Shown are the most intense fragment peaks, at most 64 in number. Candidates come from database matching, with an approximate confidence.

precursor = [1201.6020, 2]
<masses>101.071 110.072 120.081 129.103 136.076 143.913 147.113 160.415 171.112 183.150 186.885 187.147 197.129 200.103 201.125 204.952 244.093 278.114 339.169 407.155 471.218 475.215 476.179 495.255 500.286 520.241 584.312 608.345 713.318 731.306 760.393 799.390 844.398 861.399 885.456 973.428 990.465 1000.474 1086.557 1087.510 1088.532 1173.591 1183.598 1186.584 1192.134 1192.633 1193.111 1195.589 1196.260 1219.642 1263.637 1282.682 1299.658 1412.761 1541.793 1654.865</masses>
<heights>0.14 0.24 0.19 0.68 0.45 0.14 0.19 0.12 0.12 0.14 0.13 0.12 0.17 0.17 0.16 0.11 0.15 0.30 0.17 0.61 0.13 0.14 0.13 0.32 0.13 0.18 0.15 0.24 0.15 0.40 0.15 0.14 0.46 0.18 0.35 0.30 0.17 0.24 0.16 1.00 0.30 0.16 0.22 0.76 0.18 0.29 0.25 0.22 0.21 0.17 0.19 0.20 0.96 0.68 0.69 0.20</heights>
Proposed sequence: YNEINNLEIIVSDNYINSFK - tentative, 50% / YNEINNLEIIVSDNYLNSFK - tentative, 50%
The I/L forms fit the peaks equally well.
Measured neutral mass: 2401.189 Da
Ions assigned, assuming the first: immonium F (120.081); y1-H2O+ (129.103); immonium Y (136.076); y1+ (147.113); internal NE (244.093); b2+ (278.114); b3+ (407.155); internal NEIN (471.218); y4+ (495.255); b4+ (520.241); y5+ (608.345); b6-NH3+ (731.306); b7-NH3+ (844.398); b7+ (861.399); y7+ (885.456); b8-NH3+ (973.428); b8+ (990.465); y8+ (1000.474); y9+ (1087.510); y10+ (1186.584); y11+ (1299.658); y12+ (1412.761); y13+ (1541.793); y14+ (1654.865)

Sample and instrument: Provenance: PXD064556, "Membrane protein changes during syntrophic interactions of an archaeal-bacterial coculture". The study covers Nitratidesulfovibrio vulgaris str. Hildenborough and Methanococcus maripaludis S2. Recorded for this sample: treatment: monoculture; material: whole cells; medium: CCMA medium, anaerobic, 37 °C; time: stationary phase. The peptides result from digestion with trypsin. Instrument and fragmentation method: Orbitrap Exploris 480, HCD.